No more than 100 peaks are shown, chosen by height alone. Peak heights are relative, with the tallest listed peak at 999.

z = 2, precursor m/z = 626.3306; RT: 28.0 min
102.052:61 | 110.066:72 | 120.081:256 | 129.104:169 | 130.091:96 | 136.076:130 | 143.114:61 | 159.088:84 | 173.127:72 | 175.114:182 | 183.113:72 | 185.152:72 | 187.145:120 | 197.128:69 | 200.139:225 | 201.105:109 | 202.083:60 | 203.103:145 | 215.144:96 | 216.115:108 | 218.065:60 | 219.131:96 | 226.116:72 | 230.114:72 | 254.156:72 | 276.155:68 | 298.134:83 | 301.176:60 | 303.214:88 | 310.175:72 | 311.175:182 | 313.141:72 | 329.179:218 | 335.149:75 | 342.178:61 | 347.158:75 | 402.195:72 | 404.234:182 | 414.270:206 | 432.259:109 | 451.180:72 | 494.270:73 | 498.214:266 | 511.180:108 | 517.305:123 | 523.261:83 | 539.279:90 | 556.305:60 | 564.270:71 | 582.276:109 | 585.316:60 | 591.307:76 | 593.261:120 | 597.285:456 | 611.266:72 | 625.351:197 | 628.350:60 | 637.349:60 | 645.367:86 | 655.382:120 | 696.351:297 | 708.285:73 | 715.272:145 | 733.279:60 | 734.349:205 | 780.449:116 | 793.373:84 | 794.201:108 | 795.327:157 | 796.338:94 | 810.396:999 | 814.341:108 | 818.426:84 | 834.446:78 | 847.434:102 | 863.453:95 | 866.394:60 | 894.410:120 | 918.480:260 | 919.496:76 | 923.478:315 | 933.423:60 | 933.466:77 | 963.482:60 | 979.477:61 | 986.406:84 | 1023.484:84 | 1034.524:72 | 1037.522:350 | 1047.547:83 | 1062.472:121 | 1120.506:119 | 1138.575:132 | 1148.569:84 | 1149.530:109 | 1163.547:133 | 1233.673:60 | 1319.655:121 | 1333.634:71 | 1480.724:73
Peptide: LTNINVVC[Carbamidomethyl]YR (almost certain)
Formula: C54H90N16O16S; Calculated mass: 1250.6441 Da; Precursor mass error: +2.0 ppm; Explained intensity: 33%; Backbone bonds with an ion: 7 of 9; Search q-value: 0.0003; Precursor neutral mass: 1250.647 Da; Residues the ladder does not order: C8-R10
Peak assignments:
  810.396 y6
  597.285 y4
  1037.522 y8
  923.478 y7
  696.351 y5
  498.214 y3
  329.179 b3
  311.175 b3-H2O
  1138.575 y9
  136.076 Y immonium
  187.145 a2
  655.382 b6
  215.144 b2
  539.279 b5-NH3
  793.373 y6-NH3
  197.128 b2-H2O
  342.178 internal NIN
  556.305 b5

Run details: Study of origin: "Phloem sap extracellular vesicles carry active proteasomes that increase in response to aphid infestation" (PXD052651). The sample was taken from Cucumis melo var. momordica. Phloem sap EVs purified, processed by automated SP3 on carboxylate magnetic beads, trypsin digested; nanoLC C18 60 min gradient on TripleTOF 6600plus, data-dependent acquisition. Recorded for this sample: material: phloem sap extracellular vesicles. Protease: trypsin. MS/MS acquired on TripleTOF 5600.